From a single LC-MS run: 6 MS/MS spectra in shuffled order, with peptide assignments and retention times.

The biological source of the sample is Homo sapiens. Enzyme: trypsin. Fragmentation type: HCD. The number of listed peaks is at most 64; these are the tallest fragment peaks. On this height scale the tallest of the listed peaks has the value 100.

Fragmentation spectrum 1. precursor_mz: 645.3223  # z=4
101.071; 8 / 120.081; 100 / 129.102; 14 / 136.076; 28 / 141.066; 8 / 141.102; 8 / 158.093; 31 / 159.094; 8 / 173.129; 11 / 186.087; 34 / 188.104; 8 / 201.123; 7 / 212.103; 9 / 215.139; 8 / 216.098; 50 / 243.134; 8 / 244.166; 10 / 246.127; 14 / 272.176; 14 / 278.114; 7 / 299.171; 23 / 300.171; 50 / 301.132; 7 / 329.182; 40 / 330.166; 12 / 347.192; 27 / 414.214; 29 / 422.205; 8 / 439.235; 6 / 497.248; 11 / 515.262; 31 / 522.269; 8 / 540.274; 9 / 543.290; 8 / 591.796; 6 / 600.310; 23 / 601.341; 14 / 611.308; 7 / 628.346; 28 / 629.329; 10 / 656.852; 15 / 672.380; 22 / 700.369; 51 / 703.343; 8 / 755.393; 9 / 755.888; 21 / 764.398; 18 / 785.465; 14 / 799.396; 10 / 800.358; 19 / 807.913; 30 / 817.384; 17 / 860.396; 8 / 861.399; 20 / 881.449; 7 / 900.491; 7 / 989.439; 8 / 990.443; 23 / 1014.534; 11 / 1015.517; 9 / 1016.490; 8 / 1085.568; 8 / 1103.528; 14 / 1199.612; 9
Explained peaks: y2 +PK 244.17, y5 +NSR 601.34, y6 +A 672.38, y7 +L 785.47, y8 +D 900.49, y9 +N 1014.53, y10 +A 1085.57, y10^2 543.29, y11 +N 1199.61, y11^2 600.31, y12^2 +L 656.85, y13^2 +S 700.37, y14^2 +Q 764.40, y15^2 +S 807.91, y16^2 +F 881.45, b5 439.24, b6 +T 540.27, b7 +Y 703.34, b8 +N 817.38, y11-NH3^2 591.80, y14-H2O^2 755.39, y14-NH3^2 755.89, y15-NH3^2 799.40, b5-NH3 422.21, b6-H2O 522.27, b8-NH3 800.36, a2 129.10, int. NA-CO 158.09, int. SL-CO 173.13, int. NA 186.09, int. SQ-CO 188.10, int. SL 201.12, int. PN 212.10, int. SQ 216.10, int. YN 278.11, int. LNA 299.17, int. QSL 329.18, imm. Q 101.07, imm. F 120.08, imm. Y 136.08, int. NA-CO isotope 159.09
Best candidate: VGPNATYNFSQSLNANDLANSRPK
Estimated confidence: firm, 99%
RT: 41.4 min

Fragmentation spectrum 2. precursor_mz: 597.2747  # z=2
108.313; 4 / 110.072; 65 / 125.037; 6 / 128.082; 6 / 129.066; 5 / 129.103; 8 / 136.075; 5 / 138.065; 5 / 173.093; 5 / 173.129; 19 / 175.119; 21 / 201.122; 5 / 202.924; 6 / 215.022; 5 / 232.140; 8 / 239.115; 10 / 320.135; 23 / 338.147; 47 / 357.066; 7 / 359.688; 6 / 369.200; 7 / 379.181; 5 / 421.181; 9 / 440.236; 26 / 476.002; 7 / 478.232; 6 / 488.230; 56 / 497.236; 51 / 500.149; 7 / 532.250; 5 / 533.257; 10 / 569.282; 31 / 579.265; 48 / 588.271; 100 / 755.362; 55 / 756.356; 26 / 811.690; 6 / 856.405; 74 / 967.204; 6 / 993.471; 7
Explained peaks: y1 +R 175.12, y2 +G 232.14, y3 +H 369.20, y4 +A 440.24, y5 +E 569.28, y6 +W 755.36, y7 +T 856.41, y8 +H 993.47, y8^2 497.24, b3 +EAH 338.15, y8-H2O^2 488.23, b3-H2O 320.14, b4-H2O 421.18, a2 173.09, p-H2O^2 588.27, int. HT 239.12, imm. H 110.07
Best candidate: EAHTWEAHGR
Estimated confidence: firm, 99%
RT: 15.9 min

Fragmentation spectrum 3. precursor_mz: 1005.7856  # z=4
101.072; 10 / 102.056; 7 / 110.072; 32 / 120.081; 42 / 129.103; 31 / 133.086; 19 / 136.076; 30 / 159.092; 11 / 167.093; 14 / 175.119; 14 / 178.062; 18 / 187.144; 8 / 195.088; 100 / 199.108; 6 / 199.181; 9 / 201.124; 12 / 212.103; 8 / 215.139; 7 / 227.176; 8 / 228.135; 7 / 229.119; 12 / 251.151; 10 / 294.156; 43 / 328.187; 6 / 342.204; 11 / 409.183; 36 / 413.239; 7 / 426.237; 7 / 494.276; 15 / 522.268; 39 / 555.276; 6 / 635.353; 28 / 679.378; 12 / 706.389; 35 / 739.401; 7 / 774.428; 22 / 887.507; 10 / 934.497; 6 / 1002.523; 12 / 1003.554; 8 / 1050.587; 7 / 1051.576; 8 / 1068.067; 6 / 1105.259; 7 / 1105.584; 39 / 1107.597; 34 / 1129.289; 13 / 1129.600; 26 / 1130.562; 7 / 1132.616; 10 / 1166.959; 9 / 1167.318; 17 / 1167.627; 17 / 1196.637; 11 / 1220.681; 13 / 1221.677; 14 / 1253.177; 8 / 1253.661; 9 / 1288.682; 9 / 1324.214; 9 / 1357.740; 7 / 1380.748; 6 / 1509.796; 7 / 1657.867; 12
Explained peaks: y1 +R 175.12, y6 774.43, y7 +L 887.51, y8 +Y 1050.59, y9 +G 1107.60, y10 +L 1220.68, y11 +H 1357.74, y11^2 679.38, y18^2 1068.07, y20^2 +EK 1196.64, y21^2 +L 1253.18, y22^2 +A 1288.68, y23^2 +A 1324.21, y24^2 +L 1380.75, y29^2 1657.87, y29^3 1105.58, y31^3 +LA 1166.96, b2 +GH 195.09, b3 +V 294.16, b4 +D 409.18, b5 +I 522.27, b6 +L 635.35, b7 +A 706.39, b10 +PTV 1003.55, a2 167.09, a5 494.28, int. PT 199.11, int. IL-CO 199.18, int. TV 201.12, int. PN 212.10, int. IL 227.18, int. VQ 228.14, int. DI 229.12, int. LH 251.15, int. VDI 328.19, int. DIL 342.20, int. DILA 413.24, int. PTVQ 426.24, int. PTVQE 555.28, imm. Q 101.07, imm. E 102.06, imm. H 110.07, imm. F 120.08, imm. Y 136.08, y10 isotope 1221.68
Best candidate: GHVDILAPTVQELAALEKEAQ[Deamidated]TSFLHLGYLPNQLFR
Estimated confidence: firm, 98%
RT: 54.1 min

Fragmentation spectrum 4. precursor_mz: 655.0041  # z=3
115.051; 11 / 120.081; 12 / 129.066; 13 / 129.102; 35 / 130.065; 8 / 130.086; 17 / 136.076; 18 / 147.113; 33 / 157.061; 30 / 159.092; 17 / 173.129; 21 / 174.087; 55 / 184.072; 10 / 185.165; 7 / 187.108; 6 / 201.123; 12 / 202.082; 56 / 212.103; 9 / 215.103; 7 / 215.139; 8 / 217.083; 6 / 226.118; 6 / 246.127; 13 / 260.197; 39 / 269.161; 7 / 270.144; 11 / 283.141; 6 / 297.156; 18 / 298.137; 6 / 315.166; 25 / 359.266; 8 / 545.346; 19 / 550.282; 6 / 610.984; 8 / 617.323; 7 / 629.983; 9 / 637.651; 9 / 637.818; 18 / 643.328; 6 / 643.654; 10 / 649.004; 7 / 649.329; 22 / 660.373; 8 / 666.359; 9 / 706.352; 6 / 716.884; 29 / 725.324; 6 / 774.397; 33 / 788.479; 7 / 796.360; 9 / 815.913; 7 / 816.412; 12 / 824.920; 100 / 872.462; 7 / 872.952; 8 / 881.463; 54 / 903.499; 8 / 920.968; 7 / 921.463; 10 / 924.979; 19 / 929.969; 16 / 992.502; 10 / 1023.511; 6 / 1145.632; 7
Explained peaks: y1 +K 147.11, y2 +L 260.20, y3 +V 359.27, y4 +W 545.35, y5 +D 660.37, y7 +DK 903.50, y9 +NK 1145.63, y10^2 +W 666.36, y11^2 +T 716.88, y12^2 +D 774.40, y13^2 +T 824.92, y13^3 550.28, y14^2 +L 881.46, y15^2 +S 924.98, b2 +NS 202.08, b3 +L 315.17, y1-H2O 129.10, y1-NH3 130.09, y13-H2O^2 815.91, y13-NH3^2 816.41, y14-H2O^2 872.46, y14-NH3^2 872.95, b2-H2O 184.07, b3-H2O 297.16, b3-NH3 298.14, a2 174.09, p-H2O^3 649.00, p-NH3^3 649.33, int. SL-CO 173.13, int. SL 201.12, int. LT 215.14, int. TD 217.08, imm. W 159.09
Best candidate: NSLTDTWNKDKDWVLK
Estimated confidence: firm, 99%
RT: 44.5 min

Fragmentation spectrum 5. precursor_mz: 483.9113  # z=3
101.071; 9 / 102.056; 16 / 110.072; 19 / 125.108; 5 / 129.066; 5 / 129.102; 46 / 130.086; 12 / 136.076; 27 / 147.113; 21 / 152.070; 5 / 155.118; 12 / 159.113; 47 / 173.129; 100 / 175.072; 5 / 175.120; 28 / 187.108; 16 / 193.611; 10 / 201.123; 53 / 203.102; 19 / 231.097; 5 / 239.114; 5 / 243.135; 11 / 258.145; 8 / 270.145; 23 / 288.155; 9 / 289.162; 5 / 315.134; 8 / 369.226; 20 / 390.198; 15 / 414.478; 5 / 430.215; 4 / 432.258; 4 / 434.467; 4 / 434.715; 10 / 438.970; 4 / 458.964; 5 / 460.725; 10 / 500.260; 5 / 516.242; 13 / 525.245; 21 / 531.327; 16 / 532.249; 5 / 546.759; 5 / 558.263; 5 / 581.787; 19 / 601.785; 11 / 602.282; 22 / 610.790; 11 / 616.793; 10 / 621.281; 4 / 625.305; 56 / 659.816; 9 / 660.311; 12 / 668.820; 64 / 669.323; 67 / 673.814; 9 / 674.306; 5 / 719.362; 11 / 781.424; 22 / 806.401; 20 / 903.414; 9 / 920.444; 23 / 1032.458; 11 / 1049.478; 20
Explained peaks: y1 +K 147.11, y3 +NE 390.20, y6 +SNK 719.36, y7 +S 806.40, y8 +N 920.44, y8^2 460.73, y9 +E 1049.48, y9^2 525.25, y10^2 +L 581.79, y11^2 +S 625.31, y12^2 +S 668.82, b2 +LS 201.12, b3 +S 288.16, y1-H2O 129.10, y1-NH3 130.09, y2-H2O 258.15, y8-NH3 903.41, y9-NH3 1032.46, y9-H2O^2 516.24, y11-NH3^2 616.79, y12-H2O^2 659.82, y12-NH3^2 660.31, b3-H2O 270.15, a2 173.13, int. SS 175.07, int. LE 243.14, imm. E 102.06, y12^2 isotope 669.32
Best candidate: LSSLENSSNKNEK
Estimated confidence: firm, 99%
RT: 16.0 min

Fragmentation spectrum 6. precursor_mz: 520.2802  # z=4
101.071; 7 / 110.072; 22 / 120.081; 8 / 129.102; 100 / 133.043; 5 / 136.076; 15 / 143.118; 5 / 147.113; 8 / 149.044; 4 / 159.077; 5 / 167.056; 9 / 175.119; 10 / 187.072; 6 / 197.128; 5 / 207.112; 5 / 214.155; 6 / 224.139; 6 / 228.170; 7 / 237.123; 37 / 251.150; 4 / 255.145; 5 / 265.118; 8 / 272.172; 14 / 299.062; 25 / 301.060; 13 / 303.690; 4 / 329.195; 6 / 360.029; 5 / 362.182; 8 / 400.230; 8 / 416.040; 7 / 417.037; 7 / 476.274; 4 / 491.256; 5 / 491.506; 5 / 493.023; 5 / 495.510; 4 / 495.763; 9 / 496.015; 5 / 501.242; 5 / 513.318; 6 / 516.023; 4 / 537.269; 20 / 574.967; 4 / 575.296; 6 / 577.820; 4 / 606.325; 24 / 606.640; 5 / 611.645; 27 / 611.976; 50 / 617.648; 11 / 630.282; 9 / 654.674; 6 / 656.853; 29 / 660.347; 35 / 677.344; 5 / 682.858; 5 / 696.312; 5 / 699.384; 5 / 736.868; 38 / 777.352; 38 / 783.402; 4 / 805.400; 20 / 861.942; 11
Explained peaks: y1 +R 175.12, y2 +P 272.17, y3 +G 329.20, y4 +A 400.23, y5 +L 513.32, y7 +GQ[Deamidated] 699.38, y11^2 577.82, y12^2 +G 606.33, y13^2 +T 656.85, y14^2 +C[Carbamidomethyl] 736.87, y15^2 +H 805.40, y15^3 537.27, y16^2 +L 861.94, y16^3 574.97, y17^3 +Q 617.65, y18^3 +K 660.35, y18^4 495.51, b2 +VK 228.17, b5^2 +QLH 303.69, b14^2 783.40, y2-NH3 255.15, p-NH3^4 516.02, imm. Q 101.07, imm. H 110.07, imm. C(cam) 133.04, y18^4 isotope 495.76, y18^4 2nd isotope 496.02, y16^3 isotope 575.30
Best candidate: VKQLHC[Carbamidomethyl]TGALRDGQ[Deamidated]LAGPR
Estimated confidence: firm, 99%
RT: 26.0 min